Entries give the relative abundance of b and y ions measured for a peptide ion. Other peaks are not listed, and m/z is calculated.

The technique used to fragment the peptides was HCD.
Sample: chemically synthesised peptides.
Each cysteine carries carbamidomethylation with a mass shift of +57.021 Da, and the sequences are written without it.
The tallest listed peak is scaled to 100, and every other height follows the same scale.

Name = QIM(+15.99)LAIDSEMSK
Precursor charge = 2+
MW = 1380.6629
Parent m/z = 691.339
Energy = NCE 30
pic 147.113 / 49 = y(1)
pic 234.145 / 24 = y(2)
pic 242.150 / 11 = b(2)
pic 365.185 / 24 = y(3)
pic 389.185 / 21 = b(3)
pic 581.260 / 28 = y(5)
pic 696.287 / 54 = y(6)
pic 809.371 / 86 = y(7)
pic 880.408 / 100 = y(8)
pic 993.492 / 55 = y(9)
pic 1140.527 / 46 = y(10)
//

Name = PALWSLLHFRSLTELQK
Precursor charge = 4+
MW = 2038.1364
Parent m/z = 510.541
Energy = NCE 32
pic 147.113 / 58 = y(1)
pic 169.097 / 57 = b(2)
pic 275.171 / 16 = y(2)
pic 282.181 / 32 = b(3)
pic 388.255 / 13 = y(3)
pic 420.235 / 39 = y(10)+++
pic 457.930 / 15 = y(11)+++
pic 551.303 / 18 = b(14)+++
pic 555.293 / 18 = b(5)
pic 561.319 / 42 = y(9)++
pic 586.661 / 33 = y(14)+++
pic 618.346 / 21 = y(5)
pic 624.356 / 50 = y(15)+++
pic 629.849 / 100 = y(10)++
pic 648.035 / 28 = y(16)+++
pic 686.391 / 63 = y(11)++
pic 742.933 / 23 = y(12)++
pic 786.449 / 98 = y(13)++
pic 826.451 / 41 = b(14)++
pic 879.489 / 69 = y(14)++
//

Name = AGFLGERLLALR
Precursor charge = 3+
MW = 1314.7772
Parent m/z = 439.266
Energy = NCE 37
pic 129.066 / 10 = b(2)
pic 175.119 / 47 = y(1)
pic 276.134 / 11 = b(3)
pic 288.203 / 5 = y(2)
pic 359.240 / 15 = y(3)
pic 371.258 / 16 = y(6)++
pic 435.780 / 4 = y(7)++
pic 464.290 / 100 = y(8)++
pic 472.324 / 19 = y(4)
pic 520.832 / 88 = y(9)++
pic 585.408 / 23 = y(5)
pic 594.367 / 26 = y(10)++
pic 622.877 / 60 = y(11)++
pic 731.383 / 1 = b(7)
pic 844.468 / 1 = b(8)
pic 957.552 / 6 = b(9)
//

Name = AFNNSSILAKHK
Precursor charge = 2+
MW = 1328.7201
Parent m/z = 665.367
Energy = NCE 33
pic 147.113 / 42 = y(1)
pic 219.113 / 87 = b(2)
pic 284.172 / 100 = y(2)
pic 333.156 / 23 = b(3)
pic 412.267 / 35 = y(3)
pic 483.304 / 57 = y(4)
pic 534.231 / 18 = b(5)
pic 556.315 / 61 = y(10)++
pic 596.388 / 54 = y(5)
pic 629.849 / 24 = y(11)++
pic 709.472 / 35 = y(6)
pic 796.504 / 68 = y(7)
pic 883.536 / 73 = y(8)
pic 997.579 / 48 = y(9)
pic 1111.622 / 63 = y(10)
//

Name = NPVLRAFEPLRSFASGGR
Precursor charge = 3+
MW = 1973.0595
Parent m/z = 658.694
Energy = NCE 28
pic 175.119 / 7 = y(1)
pic 212.103 / 4 = b(2)
pic 311.171 / 5 = b(3)
pic 376.194 / 2 = y(4)
pic 419.220 / 2 = y(8)++
pic 424.255 / 1 = b(4)
pic 447.231 / 5 = y(5)
pic 464.256 / 3 = b(8)++
pic 512.782 / 1 = b(9)++
pic 524.288 / 100 = y(10)++
pic 580.357 / 2 = b(5)
pic 588.810 / 2 = y(11)++
pic 594.299 / 5 = y(6)
pic 647.375 / 19 = b(11)++
pic 662.344 / 5 = y(12)++
pic 681.331 / 14 = y(7)
pic 690.891 / 2 = b(12)++
pic 697.862 / 14 = y(13)++
pic 799.944 / 2 = b(14)++
pic 843.460 / 2 = b(15)++
pic 871.970 / 3 = b(16)++
pic 900.481 / 8 = b(17)++
pic 927.505 / 27 = b(8)
//

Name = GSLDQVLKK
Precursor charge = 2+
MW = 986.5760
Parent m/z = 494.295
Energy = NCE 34
pic 145.061 / 14 = b(2)
pic 147.113 / 36 = y(1)
pic 258.145 / 5 = b(3)
pic 275.208 / 38 = y(2)
pic 365.727 / 7 = y(6)++
pic 373.172 / 9 = b(4)
pic 388.292 / 26 = y(3)
pic 422.269 / 30 = y(7)++
pic 465.785 / 26 = y(8)++
pic 487.360 / 19 = y(4)
pic 501.230 / 4 = b(5)
pic 600.299 / 4 = b(6)
pic 615.419 / 28 = y(5)
pic 730.446 / 100 = y(6)
pic 841.478 / 2 = b(8)
pic 843.530 / 31 = y(7)
//

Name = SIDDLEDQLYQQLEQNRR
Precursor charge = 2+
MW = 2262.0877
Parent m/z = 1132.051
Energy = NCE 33
pic 175.119 / 8 = y(1)
pic 201.123 / 5 = b(2)
pic 431.177 / 7 = b(4)
pic 573.322 / 7 = y(4)
pic 674.360 / 5 = y(10)++
pic 738.389 / 100 = y(11)++
pic 795.903 / 16 = y(12)++
pic 916.389 / 2 = b(8)
pic 916.966 / 56 = y(14)++
pic 974.480 / 41 = y(15)++
pic 1029.474 / 2 = b(9)
//

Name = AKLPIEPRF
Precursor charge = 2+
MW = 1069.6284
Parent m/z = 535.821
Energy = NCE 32
pic 166.086 / 1 = y(1)
pic 200.139 / 31 = b(2)
pic 313.223 / 25 = b(3)
pic 331.187 / 1 = y(5)++
pic 379.713 / 19 = y(6)++
pic 410.276 / 1 = b(4)
pic 419.240 / 18 = y(3)
pic 436.255 / 6 = y(7)++
pic 500.303 / 1 = y(8)++
pic 548.283 / 4 = y(4)
pic 652.403 / 1 = b(6)
pic 661.367 / 6 = y(5)
pic 758.420 / 100 = y(6)
pic 871.504 / 23 = y(7)
pic 999.599 / 1 = y(8)
//

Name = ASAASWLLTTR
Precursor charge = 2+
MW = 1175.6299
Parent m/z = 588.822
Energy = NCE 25
pic 159.076 / 14 = b(2)
pic 175.119 / 4 = y(1)
pic 230.114 / 23 = b(3)
pic 276.167 / 12 = y(2)
pic 301.151 / 27 = b(4)
pic 377.214 / 40 = y(3)
pic 388.183 / 12 = b(5)
pic 395.235 / 3 = y(6)++
pic 438.751 / 4 = y(7)++
pic 474.269 / 3 = y(8)++
pic 490.298 / 59 = y(4)
pic 509.788 / 7 = y(9)++
pic 553.304 / 5 = y(10)++
pic 574.262 / 6 = b(6)
pic 603.382 / 61 = y(5)
pic 687.346 / 8 = b(7)
pic 789.462 / 61 = y(6)
pic 800.430 / 4 = b(8)
pic 876.494 / 100 = y(7)
pic 901.478 / 1 = b(9)
pic 947.531 / 43 = y(8)
pic 1018.568 / 23 = y(9)
pic 1105.600 / 2 = y(10)
//

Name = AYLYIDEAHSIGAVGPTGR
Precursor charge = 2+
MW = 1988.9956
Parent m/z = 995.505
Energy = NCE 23
pic 235.108 / 8 = b(2)
pic 348.192 / 28 = b(3)
pic 430.241 / 22 = y(4)
pic 487.262 / 100 = y(5)
pic 511.255 / 31 = b(4)
pic 586.331 / 26 = y(6)
pic 624.339 / 12 = b(5)
pic 626.326 / 10 = y(13)++
pic 657.368 / 11 = y(7)
pic 714.389 / 90 = y(8)
pic 739.366 / 9 = b(6)
pic 740.381 / 31 = y(15)++
pic 821.913 / 41 = y(16)++
pic 827.473 / 42 = y(9)
pic 868.409 / 11 = b(7)
pic 878.455 / 55 = y(17)++
pic 914.505 / 83 = y(10)
pic 939.446 / 24 = b(8)
pic 1051.564 / 71 = y(11)
pic 1076.505 / 45 = b(9)
pic 1122.601 / 32 = y(12)
pic 1163.537 / 39 = b(10)
pic 1251.644 / 30 = y(13)
pic 1276.621 / 44 = b(11)
pic 1333.642 / 8 = b(12)
pic 1366.671 / 54 = y(14)
pic 1404.679 / 21 = b(13)
pic 1479.755 / 10 = y(15)
pic 1503.748 / 45 = b(14)
pic 1642.818 / 9 = y(16)
//

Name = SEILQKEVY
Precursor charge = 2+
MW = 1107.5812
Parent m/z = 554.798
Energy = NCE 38
pic 182.081 / 42 = y(1)
pic 217.082 / 100 = b(2)
pic 281.150 / 5 = y(2)
pic 330.166 / 33 = b(3)
pic 410.192 / 1 = y(3)
pic 443.250 / 10 = b(4)
pic 538.287 / 19 = y(4)
pic 571.309 / 4 = b(5)
pic 666.346 / 6 = y(5)
pic 699.404 / 2 = b(6)
pic 779.430 / 5 = y(6)
pic 828.446 / 22 = b(7)
pic 892.514 / 2 = y(7)
pic 927.515 / 2 = b(8)
//

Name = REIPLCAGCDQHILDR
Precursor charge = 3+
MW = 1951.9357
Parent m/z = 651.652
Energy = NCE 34
pic 175.119 / 77 = y(1)
pic 248.648 / 19 = b(4)++
pic 286.151 / 16 = b(2)
pic 290.146 / 22 = y(2)
pic 305.190 / 6 = b(5)++
pic 327.190 / 22 = y(5)++
pic 385.205 / 13 = b(6)++
pic 399.235 / 100 = b(3)
pic 403.230 / 61 = y(3)
pic 449.234 / 4 = b(8)++
pic 496.288 / 7 = b(4)
pic 516.314 / 66 = y(4)
pic 528.748 / 13 = y(8)++
pic 529.250 / 6 = b(9)++
pic 557.259 / 16 = y(9)++
pic 592.777 / 8 = y(10)++
pic 609.372 / 86 = b(5)
pic 653.373 / 56 = y(5)
pic 672.793 / 8 = y(11)++
pic 719.322 / 16 = b(12)++
pic 769.403 / 30 = b(6)
pic 775.864 / 7 = b(13)++
pic 777.861 / 7 = y(13)++
pic 781.432 / 21 = y(6)
pic 832.406 / 5 = b(14)++
pic 840.440 / 18 = b(7)
pic 889.919 / 3 = b(15)++
pic 896.458 / 27 = y(7)
pic 897.461 / 32 = b(8)
pic 1056.489 / 16 = y(8)
pic 1057.492 / 12 = b(9)
pic 1113.511 / 34 = y(9)
pic 1172.519 / 38 = b(10)
pic 1184.548 / 22 = y(10)
pic 1300.577 / 24 = b(11)
pic 1344.578 / 8 = y(11)
//